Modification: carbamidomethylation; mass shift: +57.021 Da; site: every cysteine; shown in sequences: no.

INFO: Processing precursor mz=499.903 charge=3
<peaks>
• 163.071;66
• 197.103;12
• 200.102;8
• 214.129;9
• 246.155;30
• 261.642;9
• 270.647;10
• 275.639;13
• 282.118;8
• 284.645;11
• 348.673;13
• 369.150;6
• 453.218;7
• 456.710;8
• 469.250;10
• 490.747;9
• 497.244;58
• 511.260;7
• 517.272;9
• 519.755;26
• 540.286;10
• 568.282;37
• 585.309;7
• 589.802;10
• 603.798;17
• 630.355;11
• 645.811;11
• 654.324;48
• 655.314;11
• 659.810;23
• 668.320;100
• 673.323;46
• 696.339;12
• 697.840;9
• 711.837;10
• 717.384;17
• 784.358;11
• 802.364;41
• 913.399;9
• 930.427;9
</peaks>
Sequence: GRGPEAQEGRPAESG (firm, 99%)
Molecular formula: C59H96N22O24
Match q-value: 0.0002
From protein: Uncharacterized protein (NVIE_027260, A0A060HVD8)
Location: 30-44
Taxon: Nitrososphaera viennensis
Residues the ladder does not order: G1-R2, G3-E5, G9-R10, P11-A12
Interpreted peaks:
163.07  y2
197.10  b2-NH3
200.10  internal-AQ
214.13  b2
275.64  b6-H2O 2+
284.65  b6 2+
348.67  b7 2+
456.71  y9-H2O 2+
469.25  a5
497.24  b5
519.76  b10 2+
540.29  a6
568.28  b6
603.80  b12 2+
655.31  y7-H2O
659.81  b13-NH3 2+
668.32  b13 2+
673.32  y7
696.34  b7
711.84  b14 2+
784.36  y8-H2O
802.36  y8
913.40  y9-NH3
930.43  y9

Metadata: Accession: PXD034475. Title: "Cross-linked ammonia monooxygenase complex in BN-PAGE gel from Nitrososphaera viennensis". Origin (species): Nitrososphaera viennensis EN76. The sample: strain: EN76; material: membrane protein complex (ammonia monooxygenase band); treatment: DSSO cross-linking; medium: freshwater medium with ammonium chloride and pyruvate, continuous culture; extract: DDM membrane extract, BN-PAGE band 7. The digest was prepared with trypsin. Which instrument and fragmentation? Q Exactive HF and HCD.